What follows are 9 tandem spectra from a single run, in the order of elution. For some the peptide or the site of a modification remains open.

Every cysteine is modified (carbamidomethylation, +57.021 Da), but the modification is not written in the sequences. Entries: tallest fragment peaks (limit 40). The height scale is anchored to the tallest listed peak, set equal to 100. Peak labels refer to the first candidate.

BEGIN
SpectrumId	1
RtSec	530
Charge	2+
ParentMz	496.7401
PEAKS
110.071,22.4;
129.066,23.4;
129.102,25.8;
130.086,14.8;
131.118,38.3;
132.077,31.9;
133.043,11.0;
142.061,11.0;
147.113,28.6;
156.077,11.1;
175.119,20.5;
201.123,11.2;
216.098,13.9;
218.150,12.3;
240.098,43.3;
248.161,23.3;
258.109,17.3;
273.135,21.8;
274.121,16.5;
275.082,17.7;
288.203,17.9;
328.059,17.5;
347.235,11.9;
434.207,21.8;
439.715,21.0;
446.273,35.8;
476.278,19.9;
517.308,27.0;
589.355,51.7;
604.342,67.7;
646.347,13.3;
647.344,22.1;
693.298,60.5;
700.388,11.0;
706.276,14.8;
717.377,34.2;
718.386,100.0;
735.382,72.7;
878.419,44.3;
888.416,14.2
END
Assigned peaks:
* 147.113 = y1 +K
* 248.161 = y2 +T
* 347.235 = y3 +V
* 476.278 = y4 +E
* 589.355 = y5 +I
* 718.386 = y6 +E
* 878.419 = y7 +C
* 439.715 = y7^2
* 275.082 = b2 +NC
* 129.102 = y1-H2O
* 130.086 = y1-NH3
* 700.388 = y6-H2O
* 133.043 = imm. C(cam)
What it could be:
  NCEIEVTK [very strong, 98%]
Modifications: only the fixed ones; Chemical formula: C40H69N11O16S; Share of listed intensity explained: 35%; Residues whose order the peaks leave open: none

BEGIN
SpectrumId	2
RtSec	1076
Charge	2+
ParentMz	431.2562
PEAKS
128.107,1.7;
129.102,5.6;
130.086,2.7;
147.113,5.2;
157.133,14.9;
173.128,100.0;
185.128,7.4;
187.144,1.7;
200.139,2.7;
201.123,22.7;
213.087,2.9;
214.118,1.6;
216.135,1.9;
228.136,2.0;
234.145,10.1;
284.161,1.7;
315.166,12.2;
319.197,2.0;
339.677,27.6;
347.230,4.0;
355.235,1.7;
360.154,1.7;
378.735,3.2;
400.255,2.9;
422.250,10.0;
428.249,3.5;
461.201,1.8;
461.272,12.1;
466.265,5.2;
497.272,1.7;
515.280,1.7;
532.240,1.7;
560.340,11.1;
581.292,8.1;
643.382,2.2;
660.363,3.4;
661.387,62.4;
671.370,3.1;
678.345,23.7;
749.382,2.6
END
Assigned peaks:
* 147.113 = y1 +K
* 234.145 = y2 +S
* 347.230 = y3 +I
* 461.272 = y4 +N
* 560.340 = y5 +V
* 661.387 = y6 +T
* 201.123 = b2 +SL
* 515.280 = b5 +TVN
* 129.102 = y1-H2O
* 130.086 = y1-NH3
* 216.135 = y2-H2O
* 643.382 = y6-H2O
* 378.735 = y7-H2O^2
* 284.161 = b3-H2O
* 497.272 = b5-H2O
* 173.128 = a2
* 422.250 = prec-H2O^2
* 200.139 = internal-NI-CO
* 214.118 = internal-VN
* 228.136 = internal-NI
* 315.166 = internal-TVN
* 428.249 = internal-LTVN
What it could be:
  SLTVNISK [very strong, 98%]
Modifications: none; Chemical formula: C37H68N10O13; Share of listed intensity explained: 71%; Residues whose order the peaks leave open: S1-L2
Probable co-eluting peptide: LAPDFTAK/2 at m/z 431.74, with b2 185.128, y3 319.197, y4 466.265, y5 581.292, y6 678.345, y7 749.382

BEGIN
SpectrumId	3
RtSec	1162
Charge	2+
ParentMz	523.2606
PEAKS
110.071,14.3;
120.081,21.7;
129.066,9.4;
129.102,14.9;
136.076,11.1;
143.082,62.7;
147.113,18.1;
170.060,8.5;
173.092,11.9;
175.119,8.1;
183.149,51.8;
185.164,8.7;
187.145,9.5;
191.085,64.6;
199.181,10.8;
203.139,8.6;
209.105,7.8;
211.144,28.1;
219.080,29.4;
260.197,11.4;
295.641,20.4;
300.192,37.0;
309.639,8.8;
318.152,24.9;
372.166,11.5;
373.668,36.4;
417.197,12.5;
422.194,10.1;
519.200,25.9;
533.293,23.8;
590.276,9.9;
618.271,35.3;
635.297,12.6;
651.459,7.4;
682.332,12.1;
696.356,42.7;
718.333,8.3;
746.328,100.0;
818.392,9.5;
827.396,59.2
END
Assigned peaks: nothing assigned
What it could be: unknown

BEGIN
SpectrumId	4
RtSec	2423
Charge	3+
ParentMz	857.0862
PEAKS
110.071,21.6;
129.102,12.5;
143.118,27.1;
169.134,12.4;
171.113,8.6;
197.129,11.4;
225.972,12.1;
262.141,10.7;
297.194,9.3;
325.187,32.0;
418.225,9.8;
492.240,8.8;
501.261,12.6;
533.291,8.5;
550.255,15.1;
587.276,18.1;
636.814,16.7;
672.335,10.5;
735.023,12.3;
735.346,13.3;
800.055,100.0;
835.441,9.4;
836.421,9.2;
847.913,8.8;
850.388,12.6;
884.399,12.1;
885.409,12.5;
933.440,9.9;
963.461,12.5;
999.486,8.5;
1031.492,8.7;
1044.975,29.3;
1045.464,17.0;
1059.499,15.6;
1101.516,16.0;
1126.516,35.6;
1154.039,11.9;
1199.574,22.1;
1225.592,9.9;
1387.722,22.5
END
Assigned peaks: nothing assigned
What it could be: none found

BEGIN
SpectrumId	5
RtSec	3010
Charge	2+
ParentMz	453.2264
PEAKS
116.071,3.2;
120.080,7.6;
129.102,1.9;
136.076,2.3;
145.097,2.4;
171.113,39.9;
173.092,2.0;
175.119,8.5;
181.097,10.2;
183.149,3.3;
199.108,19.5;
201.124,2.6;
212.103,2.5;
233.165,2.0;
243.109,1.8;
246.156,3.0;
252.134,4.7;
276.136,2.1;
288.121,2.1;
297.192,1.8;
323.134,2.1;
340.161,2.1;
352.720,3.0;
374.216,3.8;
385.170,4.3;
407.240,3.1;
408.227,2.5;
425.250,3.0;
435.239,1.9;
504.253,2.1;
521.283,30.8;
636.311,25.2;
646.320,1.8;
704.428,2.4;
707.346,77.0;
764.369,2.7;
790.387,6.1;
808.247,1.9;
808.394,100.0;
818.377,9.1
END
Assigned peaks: nothing assigned
What it could be: not identified

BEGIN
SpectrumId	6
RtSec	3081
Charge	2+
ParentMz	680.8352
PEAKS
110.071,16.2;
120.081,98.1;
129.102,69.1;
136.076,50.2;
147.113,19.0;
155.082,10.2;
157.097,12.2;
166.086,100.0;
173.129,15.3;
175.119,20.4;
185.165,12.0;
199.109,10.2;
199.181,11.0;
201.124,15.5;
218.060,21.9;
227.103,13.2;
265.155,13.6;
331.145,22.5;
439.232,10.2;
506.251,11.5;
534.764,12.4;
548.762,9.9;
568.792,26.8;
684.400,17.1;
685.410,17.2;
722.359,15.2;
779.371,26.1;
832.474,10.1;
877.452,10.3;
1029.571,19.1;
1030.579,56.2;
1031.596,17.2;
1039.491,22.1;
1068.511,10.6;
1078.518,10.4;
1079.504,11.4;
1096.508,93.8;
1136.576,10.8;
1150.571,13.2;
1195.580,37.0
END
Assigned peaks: nothing assigned
What it could be: none found

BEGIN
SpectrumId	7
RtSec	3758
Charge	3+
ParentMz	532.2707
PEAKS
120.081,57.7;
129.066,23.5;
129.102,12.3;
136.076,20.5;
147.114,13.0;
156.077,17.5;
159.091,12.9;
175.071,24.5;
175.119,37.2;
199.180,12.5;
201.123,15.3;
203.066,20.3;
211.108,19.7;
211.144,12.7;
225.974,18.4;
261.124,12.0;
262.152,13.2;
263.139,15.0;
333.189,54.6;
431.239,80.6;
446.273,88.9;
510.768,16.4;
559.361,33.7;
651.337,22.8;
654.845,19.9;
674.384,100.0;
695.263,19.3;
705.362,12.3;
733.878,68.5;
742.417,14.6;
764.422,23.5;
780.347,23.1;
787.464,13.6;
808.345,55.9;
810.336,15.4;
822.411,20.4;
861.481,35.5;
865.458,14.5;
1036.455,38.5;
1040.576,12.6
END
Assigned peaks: nothing assigned
What it could be: no peptide assigned

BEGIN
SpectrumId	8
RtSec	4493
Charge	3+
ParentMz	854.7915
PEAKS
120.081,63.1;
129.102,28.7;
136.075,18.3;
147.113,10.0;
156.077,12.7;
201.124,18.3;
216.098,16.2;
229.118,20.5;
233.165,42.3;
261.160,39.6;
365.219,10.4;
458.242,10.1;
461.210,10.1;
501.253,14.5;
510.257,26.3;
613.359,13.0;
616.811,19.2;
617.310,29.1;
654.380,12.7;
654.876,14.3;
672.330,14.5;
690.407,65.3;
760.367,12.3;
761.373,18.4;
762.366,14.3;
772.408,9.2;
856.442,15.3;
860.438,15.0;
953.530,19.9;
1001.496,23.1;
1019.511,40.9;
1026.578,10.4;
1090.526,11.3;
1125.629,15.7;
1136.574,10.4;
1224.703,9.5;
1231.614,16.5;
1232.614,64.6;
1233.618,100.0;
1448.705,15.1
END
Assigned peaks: nothing assigned
What it could be: not identified

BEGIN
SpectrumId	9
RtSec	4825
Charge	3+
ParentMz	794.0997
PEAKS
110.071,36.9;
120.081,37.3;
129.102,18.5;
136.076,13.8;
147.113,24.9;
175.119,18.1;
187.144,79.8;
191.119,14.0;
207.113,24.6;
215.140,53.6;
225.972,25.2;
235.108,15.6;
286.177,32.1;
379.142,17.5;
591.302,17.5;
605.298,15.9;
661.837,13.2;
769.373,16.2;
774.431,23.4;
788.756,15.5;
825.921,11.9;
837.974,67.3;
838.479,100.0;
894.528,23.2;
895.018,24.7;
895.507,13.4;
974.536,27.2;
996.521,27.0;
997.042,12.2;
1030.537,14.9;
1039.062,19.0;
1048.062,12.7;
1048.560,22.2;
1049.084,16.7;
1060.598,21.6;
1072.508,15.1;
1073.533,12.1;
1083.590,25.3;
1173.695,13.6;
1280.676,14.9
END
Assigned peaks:
* 175.119 = y1 +R
* 774.431 = y7
* 1030.537 = y9 +QQ
* 1280.676 = y11 +HL
* 837.974 = y15^2
* 894.528 = y16^2 +L
* 974.536 = y17^2 +C
* 1048.062 = y18^2 +F
* 1083.590 = y19^2 +A
* 215.140 = b2 +TL
* 286.177 = b3 +A
* 187.144 = a2
* 379.142 = internal-AFC
* 110.071 = imm. H
* 120.081 = imm. F
* 838.479 = y15^2+i
* 1048.560 = y18^2+i
What it could be:
  TLAFCLPLLAHLQQPANLGFR [strong, 90%]
Modifications: only the fixed ones; Chemical formula: C110H174N30O27S; Share of listed intensity explained: 60%; Residues whose order the peaks leave open: T1-L2, P7-A10, H11-L12, P15-F20

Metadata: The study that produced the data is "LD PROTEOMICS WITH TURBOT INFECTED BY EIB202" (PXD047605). Species sampled: Scophthalmus maximus. Conditions of this sample: material: liver lipid droplets; time: 48 hours post-injection; treatment: PBS injection (control). The protease here was trypsin. Instrument: Q Exactive HF (fragmentation by HCD).